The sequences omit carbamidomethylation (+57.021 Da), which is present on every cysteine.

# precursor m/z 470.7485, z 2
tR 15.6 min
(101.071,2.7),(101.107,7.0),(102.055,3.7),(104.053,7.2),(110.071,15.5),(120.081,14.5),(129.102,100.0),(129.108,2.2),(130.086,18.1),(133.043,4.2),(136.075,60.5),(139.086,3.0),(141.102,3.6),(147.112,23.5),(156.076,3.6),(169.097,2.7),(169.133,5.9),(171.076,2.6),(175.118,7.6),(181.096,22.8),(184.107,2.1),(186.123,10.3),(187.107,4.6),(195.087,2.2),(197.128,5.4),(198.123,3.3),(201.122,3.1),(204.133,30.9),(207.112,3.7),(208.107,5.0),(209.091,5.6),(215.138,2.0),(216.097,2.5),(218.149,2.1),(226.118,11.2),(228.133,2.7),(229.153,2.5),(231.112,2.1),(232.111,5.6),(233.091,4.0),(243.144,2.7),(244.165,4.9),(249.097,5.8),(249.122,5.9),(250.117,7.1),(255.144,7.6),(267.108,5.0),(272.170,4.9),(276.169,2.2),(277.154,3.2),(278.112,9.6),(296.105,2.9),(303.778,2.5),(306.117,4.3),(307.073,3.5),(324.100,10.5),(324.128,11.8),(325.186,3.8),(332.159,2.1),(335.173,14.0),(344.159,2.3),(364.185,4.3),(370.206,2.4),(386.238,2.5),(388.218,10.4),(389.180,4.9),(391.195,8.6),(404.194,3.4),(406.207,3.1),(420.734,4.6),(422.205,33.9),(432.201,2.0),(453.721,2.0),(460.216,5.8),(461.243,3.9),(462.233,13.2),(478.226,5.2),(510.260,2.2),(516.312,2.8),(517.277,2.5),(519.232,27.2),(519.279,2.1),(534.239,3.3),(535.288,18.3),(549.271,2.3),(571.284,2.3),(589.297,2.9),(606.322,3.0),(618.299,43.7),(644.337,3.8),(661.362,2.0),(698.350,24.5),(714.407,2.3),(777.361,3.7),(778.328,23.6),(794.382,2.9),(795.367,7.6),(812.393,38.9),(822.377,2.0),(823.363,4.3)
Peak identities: 101.107 (a1), 104.053 (imm(M)), 129.102 (y1-H2O), 130.086 (y1-NH3), 136.075 (imm(Y)), 147.112 (y1), 186.123 (y2-H2O), 187.107 (y2-NH3), 204.133 (y2), 226.118 (b2-NH3), 243.144 (b2), 335.173 (y3), 364.185 (internal YLS), 389.180 (b3-NH3), 391.195 (internal NYL), 404.194 (y4-H2O), 406.207 (b3), 422.205 (y4), 462.233 (prec-NH3²⁺), 478.226 (internal NYLS), 517.277 (y5-H2O), 535.288 (y5), 589.297 (b5-NH3), 606.322 (b5), 698.350 (y6), 777.361 (b7-NH3), 794.382 (b7), 795.367 (y7-NH3), 812.393 (y7)
Candidate sequences: {"KNYLSMGK": "99%"}
Precursor mass error: -2.5 ppm
Bonds covered: 7 of 7
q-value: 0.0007
Source protein: Metalloendopeptidase (LOC116303691, A0A6P8IRY5)
Location: 142-149
Further peaks fit a co-eluting peptide: YCVSCPR, 2+, precursor 471.20. Ions: 175.118 (y1), 272.170 (y2), 324.100 (b2), 432.201 (y3), 519.232 (y4), 618.299 (y5), 778.328 (y6)

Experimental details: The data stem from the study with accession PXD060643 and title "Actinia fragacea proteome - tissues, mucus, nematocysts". The sample comes from Actinia fragacea. Sample conditions: extract: SDT buffer protein extract, trypsin digest. The protease here was trypsin. Precursors were fragmented using HCD; instrument: Q Exactive HF.